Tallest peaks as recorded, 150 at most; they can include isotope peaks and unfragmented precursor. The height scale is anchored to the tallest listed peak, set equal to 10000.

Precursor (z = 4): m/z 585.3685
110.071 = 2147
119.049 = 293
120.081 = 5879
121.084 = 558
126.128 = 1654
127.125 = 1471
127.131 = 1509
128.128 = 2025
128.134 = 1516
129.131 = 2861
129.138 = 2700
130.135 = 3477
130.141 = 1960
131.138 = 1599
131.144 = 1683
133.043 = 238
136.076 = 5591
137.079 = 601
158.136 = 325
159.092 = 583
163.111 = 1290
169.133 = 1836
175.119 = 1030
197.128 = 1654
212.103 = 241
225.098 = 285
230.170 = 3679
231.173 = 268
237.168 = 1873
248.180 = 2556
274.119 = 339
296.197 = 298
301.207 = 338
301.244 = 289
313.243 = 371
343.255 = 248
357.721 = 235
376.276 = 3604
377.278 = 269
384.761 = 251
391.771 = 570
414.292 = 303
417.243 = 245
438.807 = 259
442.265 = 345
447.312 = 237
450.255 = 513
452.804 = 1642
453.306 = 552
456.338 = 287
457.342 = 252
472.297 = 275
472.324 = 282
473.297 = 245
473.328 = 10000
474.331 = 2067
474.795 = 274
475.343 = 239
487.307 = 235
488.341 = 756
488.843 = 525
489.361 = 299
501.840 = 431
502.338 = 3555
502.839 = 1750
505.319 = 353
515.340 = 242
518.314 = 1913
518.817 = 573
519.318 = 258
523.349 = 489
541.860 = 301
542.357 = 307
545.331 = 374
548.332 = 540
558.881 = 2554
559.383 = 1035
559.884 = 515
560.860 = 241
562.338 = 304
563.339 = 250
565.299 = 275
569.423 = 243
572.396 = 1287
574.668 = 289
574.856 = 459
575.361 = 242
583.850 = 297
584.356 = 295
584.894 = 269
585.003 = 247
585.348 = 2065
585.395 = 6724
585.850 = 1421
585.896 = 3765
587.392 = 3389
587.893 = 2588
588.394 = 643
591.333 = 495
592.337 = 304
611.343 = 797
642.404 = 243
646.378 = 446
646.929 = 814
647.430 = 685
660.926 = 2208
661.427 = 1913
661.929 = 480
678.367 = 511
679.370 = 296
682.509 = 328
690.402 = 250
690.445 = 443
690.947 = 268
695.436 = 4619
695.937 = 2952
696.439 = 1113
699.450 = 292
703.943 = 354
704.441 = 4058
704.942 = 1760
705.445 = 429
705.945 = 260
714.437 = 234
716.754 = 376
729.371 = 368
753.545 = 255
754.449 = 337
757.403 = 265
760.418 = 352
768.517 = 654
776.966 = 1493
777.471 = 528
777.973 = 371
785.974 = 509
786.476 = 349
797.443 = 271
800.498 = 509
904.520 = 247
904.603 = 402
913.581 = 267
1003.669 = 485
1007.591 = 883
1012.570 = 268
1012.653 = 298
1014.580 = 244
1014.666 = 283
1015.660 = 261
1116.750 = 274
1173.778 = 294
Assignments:
y1: 376.276
y2: 473.328
y2++: 237.168
y3: 572.396
y5: 768.517
y5++: 384.761
b4: 904.603
b4++: 452.804
b5: 1003.669
b5++: 502.338
b6: 1116.750
b6++: 558.881
b7: 1173.778
b7++: 587.392
b8++: 660.926
b9++: 704.441
b10++: 785.974
b9-H2O++: 695.436
b10-H2O++: 776.966
int(PV-CO): 169.133
int(PV): 197.128
int(PVV): 296.197
imm. F: 120.081
imm. Y: 136.076
whole tag: 230.170
reporter ion: 126.128
reporter ion: 127.125
reporter ion: 127.131
reporter ion: 128.128
reporter ion: 128.134
reporter ion: 129.131
reporter ion: 129.138
reporter ion: 130.135
reporter ion: 130.141
reporter ion: 131.138
reporter ion: 131.144
imm. F iso1: 121.084
imm. Y iso1: 137.079
whole tag iso1: 231.173
y1 iso1: 377.278
b4++ iso1: 453.306
y2 iso1: 474.331
b5++ iso1: 502.839
b6++ iso1: 559.383
b6++ iso2: 559.884
b7++ iso1: 587.893
b7++ iso2: 588.394
b8++ iso1: 661.427
b8++ iso2: 661.929
b9-H2O++ iso1: 695.937
b9-H2O++ iso2: 696.439
b9++ iso1: 704.942
b9++ iso2: 705.445
b9++ iso3: 705.945
b10-H2O++ iso1: 777.471
b10-H2O++ iso2: 777.973
b10++ iso1: 786.476
Putative peptide: (+229.16)-K(+229.16)GIFVIGFSYPVVPK(+229.16), 99%
Chemical formula: C107[13C]12H187N20[15N]3O24 | Bonds covered: 10 of 14 | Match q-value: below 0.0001 | Order not fixed by the main ion series: K1-F4, P11-V12

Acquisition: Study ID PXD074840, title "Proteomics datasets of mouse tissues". Species sampled: Mus musculus. Sample conditions: strain: C57BL/6N; sex: male and female mixed in TMT set. Digest: trypsin. MS instrument: Orbitrap Exploris 240 | fragmentation: HCD.